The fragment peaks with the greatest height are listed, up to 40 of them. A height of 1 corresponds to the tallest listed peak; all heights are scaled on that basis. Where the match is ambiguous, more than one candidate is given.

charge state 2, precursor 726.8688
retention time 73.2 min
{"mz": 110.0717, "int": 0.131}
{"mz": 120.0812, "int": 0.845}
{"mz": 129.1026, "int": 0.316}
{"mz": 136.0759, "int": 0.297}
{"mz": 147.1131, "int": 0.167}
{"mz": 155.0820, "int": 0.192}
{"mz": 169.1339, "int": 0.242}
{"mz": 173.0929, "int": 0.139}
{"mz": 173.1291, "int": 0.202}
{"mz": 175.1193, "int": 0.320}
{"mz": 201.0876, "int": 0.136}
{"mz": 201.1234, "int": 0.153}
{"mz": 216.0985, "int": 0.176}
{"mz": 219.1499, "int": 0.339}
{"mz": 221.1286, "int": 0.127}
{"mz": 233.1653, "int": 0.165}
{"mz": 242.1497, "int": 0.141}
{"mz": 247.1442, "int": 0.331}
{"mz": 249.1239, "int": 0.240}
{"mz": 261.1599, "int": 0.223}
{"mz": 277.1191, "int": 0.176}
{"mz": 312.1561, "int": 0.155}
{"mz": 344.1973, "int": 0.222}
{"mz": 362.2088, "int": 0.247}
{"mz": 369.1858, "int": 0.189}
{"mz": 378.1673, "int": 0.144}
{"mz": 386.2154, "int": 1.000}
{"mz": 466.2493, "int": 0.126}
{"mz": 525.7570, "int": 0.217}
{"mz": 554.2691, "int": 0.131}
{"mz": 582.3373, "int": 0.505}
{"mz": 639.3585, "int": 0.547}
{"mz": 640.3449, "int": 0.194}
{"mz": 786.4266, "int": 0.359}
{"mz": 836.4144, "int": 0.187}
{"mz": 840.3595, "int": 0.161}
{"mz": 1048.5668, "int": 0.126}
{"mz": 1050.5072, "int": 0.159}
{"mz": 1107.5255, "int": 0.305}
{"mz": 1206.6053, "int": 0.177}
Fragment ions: 175.12 = y(1) +R, 840.36 = y(7), 1050.51 = y(9) +PL, 525.76 = y(9) 2+, 1107.53 = y(10) +G, 554.27 = y(10) 2+, 1206.61 = y(11) +V, 247.14 = b(2) +FV, 219.15 = a(2), 120.08 = imm F
Peptide call: FVVGPLC[Propionamide]DTFGAR
Estimated confidence: very low
Other candidates: none in contention
Observed mass: 1451.723 Da

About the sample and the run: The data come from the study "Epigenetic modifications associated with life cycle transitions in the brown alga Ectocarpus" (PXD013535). Organism(s): Ectocarpus siliculosus. Recorded for this sample: strain: Ec32; material: histones from isolated nuclei; extract: acid-extracted histones, SDS-PAGE gel band, protease digest. The proteins were cleaved with trypsin. Instrument: Q Exactive HF-X, HCD.